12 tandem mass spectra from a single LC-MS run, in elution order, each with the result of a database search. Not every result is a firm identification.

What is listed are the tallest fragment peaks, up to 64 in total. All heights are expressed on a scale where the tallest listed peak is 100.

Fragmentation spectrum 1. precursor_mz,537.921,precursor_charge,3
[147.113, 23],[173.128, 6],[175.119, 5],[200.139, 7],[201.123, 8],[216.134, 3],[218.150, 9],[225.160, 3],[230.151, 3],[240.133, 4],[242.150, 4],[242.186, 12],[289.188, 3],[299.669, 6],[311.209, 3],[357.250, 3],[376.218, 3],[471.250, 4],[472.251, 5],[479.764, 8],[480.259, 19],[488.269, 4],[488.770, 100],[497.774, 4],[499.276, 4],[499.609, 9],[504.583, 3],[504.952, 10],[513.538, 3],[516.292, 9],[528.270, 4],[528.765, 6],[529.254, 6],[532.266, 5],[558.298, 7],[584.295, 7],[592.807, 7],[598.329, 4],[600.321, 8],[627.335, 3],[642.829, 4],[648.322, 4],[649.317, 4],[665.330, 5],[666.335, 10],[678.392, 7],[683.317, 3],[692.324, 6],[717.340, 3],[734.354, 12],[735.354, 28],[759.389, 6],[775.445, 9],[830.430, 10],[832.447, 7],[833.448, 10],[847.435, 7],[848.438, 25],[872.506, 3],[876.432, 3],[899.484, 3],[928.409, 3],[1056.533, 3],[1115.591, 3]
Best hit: LSEQDS(ph)PPPSHPLK [good]
Taxon: Mus musculus
Assignments: [(147.113, "y1"), (173.128, "a2"), (201.123, "b2"), (242.186, "y2-H2O"), (357.250, "y3"), (592.807, "y11-H3PO4^2"), (678.392, "y6"), (775.445, "y7"), (872.506, "y8")]

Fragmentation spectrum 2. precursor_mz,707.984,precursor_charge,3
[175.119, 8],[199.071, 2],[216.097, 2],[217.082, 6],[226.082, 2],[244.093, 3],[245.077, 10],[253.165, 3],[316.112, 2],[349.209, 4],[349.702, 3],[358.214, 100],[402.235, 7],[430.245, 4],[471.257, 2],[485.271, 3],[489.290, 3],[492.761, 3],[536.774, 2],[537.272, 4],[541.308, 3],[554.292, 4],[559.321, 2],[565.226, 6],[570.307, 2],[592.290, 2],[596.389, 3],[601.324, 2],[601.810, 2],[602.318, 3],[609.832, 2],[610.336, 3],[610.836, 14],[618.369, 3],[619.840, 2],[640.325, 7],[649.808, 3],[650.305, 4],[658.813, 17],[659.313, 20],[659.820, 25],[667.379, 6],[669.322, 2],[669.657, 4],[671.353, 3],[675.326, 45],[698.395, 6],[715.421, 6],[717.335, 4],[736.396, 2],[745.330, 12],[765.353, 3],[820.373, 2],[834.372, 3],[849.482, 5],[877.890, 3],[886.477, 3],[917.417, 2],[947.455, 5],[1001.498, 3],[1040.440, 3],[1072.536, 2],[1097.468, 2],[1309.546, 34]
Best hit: LRDAC(cam)EPES(ph)GPDPSTVRR [good]
Taxon: Mus musculus
Assignments: [(175.119, "y1"), (253.165, "b2-NH3"), (349.209, "y6-H2O^2"), (349.702, "y6-NH3^2"), (358.214, "y6^2"), (492.761, "y9^2"), (541.308, "PSTVR internal"), (618.369, "y5"), (640.325, "y12-H3PO4^2"), (675.326, "prec-H3PO4^3"), (698.395, "y6-NH3"), (715.421, "y6"), (717.335, "a6"), (745.330, "b6"), (820.373, "y15-H3PO4^2"), (877.890, "y16-H3PO4^2"), (1040.440, "b9-H3PO4"), (1097.468, "b10-H3PO4"), (1309.546, "b12-H3PO4")]

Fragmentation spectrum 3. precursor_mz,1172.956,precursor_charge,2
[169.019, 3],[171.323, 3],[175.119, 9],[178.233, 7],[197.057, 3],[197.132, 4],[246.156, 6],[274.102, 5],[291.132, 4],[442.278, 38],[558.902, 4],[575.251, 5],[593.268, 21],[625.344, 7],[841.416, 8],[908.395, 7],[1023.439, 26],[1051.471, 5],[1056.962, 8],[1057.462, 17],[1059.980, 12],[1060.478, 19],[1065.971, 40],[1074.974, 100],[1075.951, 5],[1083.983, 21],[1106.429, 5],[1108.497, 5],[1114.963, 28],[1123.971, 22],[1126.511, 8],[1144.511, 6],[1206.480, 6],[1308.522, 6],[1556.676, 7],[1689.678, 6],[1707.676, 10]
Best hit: RASYDSVEDS(ph)SESENS(ph)PVAR [tentative]; alternatively RASYDSVEDSS(ph)ESENS(ph)PVAR [speculative]
Taxon: Mus musculus
Assignments, taking the likeliest candidate: [(175.119, "y1"), (246.156, "y2"), (442.278, "y4"), (593.268, "b5"), (625.344, "y6-H3PO4"), (841.416, "y8-H3PO4"), (1023.439, "b9"), (1123.971, "prec-H3PO4^2"), (1308.522, "b12-H3PO4")]

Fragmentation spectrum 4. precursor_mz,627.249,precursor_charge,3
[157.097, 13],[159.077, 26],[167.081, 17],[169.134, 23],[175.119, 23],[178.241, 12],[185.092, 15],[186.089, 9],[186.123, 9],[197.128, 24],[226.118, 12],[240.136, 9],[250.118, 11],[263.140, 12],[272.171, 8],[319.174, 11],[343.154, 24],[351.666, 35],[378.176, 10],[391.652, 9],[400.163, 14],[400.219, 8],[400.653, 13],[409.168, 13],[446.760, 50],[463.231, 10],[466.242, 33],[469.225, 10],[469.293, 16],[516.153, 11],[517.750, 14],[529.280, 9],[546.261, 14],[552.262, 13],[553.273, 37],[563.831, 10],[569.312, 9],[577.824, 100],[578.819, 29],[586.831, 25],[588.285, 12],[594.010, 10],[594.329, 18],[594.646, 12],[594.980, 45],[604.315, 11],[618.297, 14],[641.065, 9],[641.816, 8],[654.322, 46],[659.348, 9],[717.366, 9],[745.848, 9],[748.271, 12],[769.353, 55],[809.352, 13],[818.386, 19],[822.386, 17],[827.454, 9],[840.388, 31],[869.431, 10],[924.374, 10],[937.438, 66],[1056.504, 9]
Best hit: QGS(ph)PTQS(ph)PPADTSFGSR [fair]; alternatively QGSPT(ph)QS(ph)PPADTSFGSR [speculative]
Taxon: Mus musculus
Assignments, taking the likeliest candidate: [(175.119, "y1"), (186.089, "b2"), (319.174, "y3"), (466.242, "y4"), (469.225, "y9^2"), (517.750, "y10^2"), (552.262, "y11-H3PO4^2"), (553.273, "y5"), (654.322, "y6"), (748.271, "b7-H3PO4"), (769.353, "y7"), (822.386, "y8-H2O"), (840.388, "y8"), (937.438, "y9")]

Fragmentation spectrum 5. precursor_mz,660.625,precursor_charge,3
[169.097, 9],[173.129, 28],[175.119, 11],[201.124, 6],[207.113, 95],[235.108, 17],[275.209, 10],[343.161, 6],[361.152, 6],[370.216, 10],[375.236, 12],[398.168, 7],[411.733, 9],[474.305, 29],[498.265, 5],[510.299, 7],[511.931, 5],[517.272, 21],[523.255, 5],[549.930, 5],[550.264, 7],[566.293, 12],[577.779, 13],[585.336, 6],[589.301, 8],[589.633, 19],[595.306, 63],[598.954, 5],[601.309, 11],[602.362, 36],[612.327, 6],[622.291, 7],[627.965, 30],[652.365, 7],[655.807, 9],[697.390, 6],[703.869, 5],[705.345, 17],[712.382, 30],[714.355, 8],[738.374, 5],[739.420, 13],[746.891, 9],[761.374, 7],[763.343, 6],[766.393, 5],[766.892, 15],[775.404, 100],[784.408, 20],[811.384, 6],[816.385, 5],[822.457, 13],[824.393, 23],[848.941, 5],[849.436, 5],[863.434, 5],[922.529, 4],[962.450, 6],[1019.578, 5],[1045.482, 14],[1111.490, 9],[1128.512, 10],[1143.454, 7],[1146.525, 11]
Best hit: SFGS(ph)PNRAYT(ph)HQVVTR [firm]
Taxon: Mus musculus
Assignments: [(173.129, "VT-CO internal"), (175.119, "y1"), (201.124, "VT internal"), (207.113, "a2"), (235.108, "b2"), (361.152, "b4-H3PO4"), (370.216, "y6^2"), (375.236, "y3"), (411.733, "y7-H3PO4^2"), (474.305, "y4"), (577.779, "y9^2"), (585.336, "y5-NH3"), (602.362, "y5"), (627.965, "prec-H3PO4^3"), (712.382, "y12-H3PO4^2"), (739.420, "y6"), (761.374, "y12^2"), (822.457, "y7-H3PO4"), (824.393, "y14-H3PO4^2"), (962.450, "b9-H3PO4"), (1143.454, "b10-H3PO4")]

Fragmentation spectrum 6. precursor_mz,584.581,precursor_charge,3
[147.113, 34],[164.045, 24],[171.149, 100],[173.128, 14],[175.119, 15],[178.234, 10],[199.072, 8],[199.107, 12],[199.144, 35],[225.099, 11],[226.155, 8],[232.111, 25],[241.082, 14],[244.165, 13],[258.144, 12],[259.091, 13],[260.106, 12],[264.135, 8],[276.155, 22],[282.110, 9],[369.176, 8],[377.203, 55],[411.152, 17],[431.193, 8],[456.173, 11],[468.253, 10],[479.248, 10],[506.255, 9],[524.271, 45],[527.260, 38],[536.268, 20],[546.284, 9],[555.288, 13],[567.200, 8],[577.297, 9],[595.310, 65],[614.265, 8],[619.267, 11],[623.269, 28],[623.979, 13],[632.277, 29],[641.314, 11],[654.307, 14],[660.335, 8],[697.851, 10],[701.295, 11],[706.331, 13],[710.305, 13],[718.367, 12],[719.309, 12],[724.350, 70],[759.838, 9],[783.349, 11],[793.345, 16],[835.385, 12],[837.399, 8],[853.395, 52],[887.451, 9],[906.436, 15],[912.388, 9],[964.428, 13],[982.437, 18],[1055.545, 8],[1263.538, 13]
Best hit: VVSS(ph)TSEEEEAFTEK [speculative]; alternatively VVS(ph)STSEEEEAFTEK [speculative]; alternatively VVSST(ph)SEEEEAFTEK [speculative]; alternatively VVSSTS(ph)EEEEAFTEK [speculative]
Taxon: Mus musculus
Assignments, taking the likeliest candidate: [(147.113, "y1"), (171.149, "a2"), (199.144, "b2"), (241.082, "EE-H2O internal"), (258.144, "y2-H2O"), (259.091, "EE internal"), (276.155, "y2"), (377.203, "y3"), (506.255, "y4-H2O"), (524.271, "y4"), (577.297, "y5-H2O"), (595.310, "y5"), (724.350, "y6"), (835.385, "y7-H2O"), (853.395, "y7"), (964.428, "y8-H2O"), (982.437, "y8")]

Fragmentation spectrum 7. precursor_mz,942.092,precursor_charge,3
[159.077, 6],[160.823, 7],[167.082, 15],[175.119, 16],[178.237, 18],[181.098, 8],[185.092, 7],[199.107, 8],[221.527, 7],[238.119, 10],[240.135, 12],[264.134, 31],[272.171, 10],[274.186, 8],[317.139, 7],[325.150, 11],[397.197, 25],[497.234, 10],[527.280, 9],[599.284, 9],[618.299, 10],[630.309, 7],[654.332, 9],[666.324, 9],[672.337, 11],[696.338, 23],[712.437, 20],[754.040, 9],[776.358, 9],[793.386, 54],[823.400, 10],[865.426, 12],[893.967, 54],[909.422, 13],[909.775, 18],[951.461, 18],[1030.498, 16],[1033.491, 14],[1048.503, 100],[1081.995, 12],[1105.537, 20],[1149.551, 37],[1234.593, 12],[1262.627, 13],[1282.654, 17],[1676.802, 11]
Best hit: AGKSGTST(ph)PTT(ph)PGSTAITPGTPPSYSSR [speculative]; alternatively AGKSGTS(ph)TPTT(ph)PGSTAITPGTPPSYSSR [speculative]; alternatively AGKSGTST(ph)PTTPGS(ph)TAITPGTPPSYSSR [speculative]; alternatively AGKS(ph)GTSTPTT(ph)PGSTAITPGTPPSYSSR [speculative]
Assignments, taking the likeliest candidate: [(159.077, "GT internal"), (167.082, "PS-H2O internal"), (175.119, "y1"), (181.098, "PT-H2O internal"), (185.092, "PS internal"), (199.107, "PT internal"), (240.135, "b3-NH3"), (397.197, "y7^2"), (527.280, "PGSTAI internal"), (599.284, "y5"), (672.337, "b8-H3PO4"), (696.338, "y6"), (776.358, "y7-NH3"), (793.386, "y7"), (909.422, "prec-H3PO4^3"), (951.461, "y9"), (1030.498, "y10-H2O"), (1048.503, "y10"), (1149.551, "y11"), (1262.627, "y12")]

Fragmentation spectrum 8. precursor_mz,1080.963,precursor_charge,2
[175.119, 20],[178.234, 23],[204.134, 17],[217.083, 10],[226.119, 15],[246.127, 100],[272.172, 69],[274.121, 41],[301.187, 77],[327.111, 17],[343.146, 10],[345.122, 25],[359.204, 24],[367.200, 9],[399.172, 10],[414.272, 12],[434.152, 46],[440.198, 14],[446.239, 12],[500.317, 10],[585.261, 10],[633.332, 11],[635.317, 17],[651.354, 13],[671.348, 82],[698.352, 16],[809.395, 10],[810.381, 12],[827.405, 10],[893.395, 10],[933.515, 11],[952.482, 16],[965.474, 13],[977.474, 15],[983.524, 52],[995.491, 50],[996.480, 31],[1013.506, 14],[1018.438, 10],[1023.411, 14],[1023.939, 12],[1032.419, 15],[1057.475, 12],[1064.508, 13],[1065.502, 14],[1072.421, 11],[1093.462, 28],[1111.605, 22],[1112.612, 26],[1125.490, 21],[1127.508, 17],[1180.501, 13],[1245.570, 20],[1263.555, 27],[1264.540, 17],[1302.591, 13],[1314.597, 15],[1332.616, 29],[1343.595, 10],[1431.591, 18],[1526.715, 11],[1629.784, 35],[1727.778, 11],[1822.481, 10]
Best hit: C(cam)IC(cam)PSLSYSPASS(ph)PQSSPR [good]; alternatively C(cam)IC(cam)PSLSYSPAS(ph)SPQSSPR [speculative]
Taxon: Mus musculus
Assignments, taking the likeliest candidate: [(175.119, "y1"), (226.119, "PQ internal"), (246.127, "a2"), (272.172, "y2"), (274.121, "b2"), (327.111, "C(cam)PS-H2O internal"), (345.122, "C(cam)PS internal"), (359.204, "y3"), (434.152, "b3"), (446.239, "y4"), (671.348, "y6"), (827.405, "y8-H3PO4"), (995.491, "y10-H3PO4"), (1093.462, "y10"), (1180.501, "y11"), (1332.616, "y13-H3PO4"), (1629.784, "y16-H3PO4"), (1727.778, "y16")]

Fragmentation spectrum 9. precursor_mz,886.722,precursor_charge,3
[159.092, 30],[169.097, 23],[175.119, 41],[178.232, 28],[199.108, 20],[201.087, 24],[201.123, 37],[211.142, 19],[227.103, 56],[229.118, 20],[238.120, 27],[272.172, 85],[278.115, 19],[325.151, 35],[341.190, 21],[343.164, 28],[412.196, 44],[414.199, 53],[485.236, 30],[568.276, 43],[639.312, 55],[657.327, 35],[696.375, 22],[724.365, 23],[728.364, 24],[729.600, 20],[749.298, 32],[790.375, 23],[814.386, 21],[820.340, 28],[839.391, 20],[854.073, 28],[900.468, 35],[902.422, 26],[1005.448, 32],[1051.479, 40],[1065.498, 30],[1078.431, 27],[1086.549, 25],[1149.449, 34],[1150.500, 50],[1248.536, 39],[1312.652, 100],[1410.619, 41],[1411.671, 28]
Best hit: DRAS(ph)PAAAEEAVPEWASC(cam)LKS(ph)PR [good]; alternatively DRAS(ph)PAAAEEAVPEWAS(ph)C(cam)LKSPR [speculative]
Taxon: Mus musculus
Assignments, taking the likeliest candidate: [(159.092, "W immonium"), (169.097, "PA internal"), (175.119, "y1"), (199.108, "PE-CO internal"), (201.087, "AE internal"), (227.103, "PE internal"), (272.172, "y2"), (341.190, "y3-H3PO4"), (343.164, "AAAE internal"), (412.196, "b4-H3PO4"), (749.298, "b7"), (820.340, "b8"), (854.073, "prec-H3PO4^3"), (900.468, "y8-H3PO4"), (1051.479, "b11-H3PO4"), (1078.431, "b10"), (1086.549, "y9-H3PO4"), (1149.449, "b11"), (1248.536, "b12"), (1312.652, "y11-H3PO4"), (1410.619, "y11")]

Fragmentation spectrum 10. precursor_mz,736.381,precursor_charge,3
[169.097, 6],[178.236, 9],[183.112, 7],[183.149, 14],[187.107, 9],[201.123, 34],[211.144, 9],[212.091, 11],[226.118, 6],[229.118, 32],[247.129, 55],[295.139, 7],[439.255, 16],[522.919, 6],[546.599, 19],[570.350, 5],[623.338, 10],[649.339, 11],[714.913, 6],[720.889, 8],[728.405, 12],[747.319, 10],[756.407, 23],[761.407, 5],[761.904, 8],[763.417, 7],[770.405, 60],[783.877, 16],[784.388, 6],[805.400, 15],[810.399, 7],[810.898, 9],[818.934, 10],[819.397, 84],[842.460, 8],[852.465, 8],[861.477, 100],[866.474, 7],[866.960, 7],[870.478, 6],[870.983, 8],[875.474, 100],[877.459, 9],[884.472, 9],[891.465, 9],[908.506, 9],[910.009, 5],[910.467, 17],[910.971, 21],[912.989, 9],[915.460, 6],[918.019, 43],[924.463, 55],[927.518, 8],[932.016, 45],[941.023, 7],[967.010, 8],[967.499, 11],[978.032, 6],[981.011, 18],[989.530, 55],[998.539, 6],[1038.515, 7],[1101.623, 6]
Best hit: GPAS(ph)PTRPAAPRPTEAPLLDL [good]
Taxon: Mus musculus
Assignments: [(169.097, "PA internal"), (183.149, "PL-CO internal"), (211.144, "PL internal"), (226.118, "b3"), (229.118, "y2-H2O"), (247.129, "y2"), (295.139, "b4-H3PO4"), (439.255, "PLLD internal"), (570.350, "y5"), (649.339, "b7-H3PO4"), (747.319, "b7"), (770.405, "b16-H3PO4^2"), (783.877, "b15^2"), (810.399, "b16-H2O^2"), (810.898, "b16-H2O^2 iso1"), (818.934, "b17-H3PO4^2"), (819.397, "b16^2"), (875.474, "b18-H3PO4^2"), (915.460, "b18-H2O^2"), (924.463, "b18^2"), (932.016, "b19-H3PO4^2"), (978.032, "y19-H3PO4^2"), (981.011, "b19^2"), (989.530, "b20-H3PO4^2"), (1038.515, "b20^2")]

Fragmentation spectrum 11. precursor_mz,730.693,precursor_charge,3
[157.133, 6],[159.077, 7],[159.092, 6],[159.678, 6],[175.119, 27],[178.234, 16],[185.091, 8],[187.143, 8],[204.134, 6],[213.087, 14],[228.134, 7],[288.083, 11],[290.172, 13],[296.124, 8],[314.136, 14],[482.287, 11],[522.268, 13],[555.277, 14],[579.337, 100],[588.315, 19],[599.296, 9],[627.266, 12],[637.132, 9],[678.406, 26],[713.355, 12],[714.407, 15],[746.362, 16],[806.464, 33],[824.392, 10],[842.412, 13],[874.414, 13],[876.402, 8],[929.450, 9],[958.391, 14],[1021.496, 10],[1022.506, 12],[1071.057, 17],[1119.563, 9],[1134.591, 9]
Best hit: EAKS(ph)SFDLPDTLQVPGLHR [tentative]; alternatively EAKSS(ph)FDLPDTLQVPGLHR [speculative]; alternatively EAKSSFDLPDT(ph)LQVPGLHR [speculative]
Taxon: Mus musculus
Assignments, taking the likeliest candidate: [(175.119, "y1"), (185.091, "PD-CO internal"), (213.087, "PD internal"), (228.134, "QV internal"), (290.172, "y5^2"), (296.124, "PDT-H2O internal"), (314.136, "PDT internal"), (482.287, "y4"), (555.277, "PDTLQ internal"), (579.337, "y5"), (678.406, "y6"), (806.464, "y7"), (958.391, "b8"), (1022.506, "y18-NH3^2")]

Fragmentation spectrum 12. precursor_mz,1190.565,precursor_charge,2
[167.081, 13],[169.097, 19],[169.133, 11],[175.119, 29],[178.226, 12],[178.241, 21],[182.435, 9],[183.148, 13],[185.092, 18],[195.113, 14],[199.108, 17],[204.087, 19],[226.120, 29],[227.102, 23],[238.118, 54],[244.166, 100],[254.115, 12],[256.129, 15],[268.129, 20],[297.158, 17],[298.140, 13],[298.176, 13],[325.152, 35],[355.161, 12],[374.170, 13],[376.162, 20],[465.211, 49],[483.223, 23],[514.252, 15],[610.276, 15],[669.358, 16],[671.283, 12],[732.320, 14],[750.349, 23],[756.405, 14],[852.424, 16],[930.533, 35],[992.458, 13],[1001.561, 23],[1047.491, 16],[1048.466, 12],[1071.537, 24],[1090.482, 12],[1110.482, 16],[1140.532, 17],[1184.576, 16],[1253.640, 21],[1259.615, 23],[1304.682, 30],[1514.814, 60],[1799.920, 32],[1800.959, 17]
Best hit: S(ph)APSSAPSTPLSTDAPEFLSIPK [tentative]; alternatively SAPS(ph)SAPSTPLSTDAPEFLSIPK [speculative]; alternatively SAPSS(ph)APSTPLSTDAPEFLSIPK [speculative]
Taxon: Mus musculus
Assignments, taking the likeliest candidate: [(238.118, "b3-H3PO4"), (244.166, "y2"), (256.129, "APS internal"), (298.140, "APE internal"), (298.176, "PLS internal"), (325.152, "b4-H3PO4"), (374.170, "PEF internal"), (483.223, "b6-H3PO4"), (514.252, "PLSTD internal"), (930.533, "y8"), (1001.561, "y9"), (1071.537, "y21^2"), (1304.682, "y12"), (1514.814, "y14"), (1799.920, "y17")]

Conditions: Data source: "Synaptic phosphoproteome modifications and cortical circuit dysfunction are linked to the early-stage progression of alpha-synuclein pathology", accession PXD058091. This one is from Mus musculus. Conditions of this sample: strain: C57; material: sensorimotor cortex homogenate; treatment: monomeric alpha-synuclein (control); time: 3 months post-injection; extract: phosphopeptide enrichment (PolyMAC). The proteins had been digested by trypsin. Measured on Orbitrap Fusion Lumos (HCD).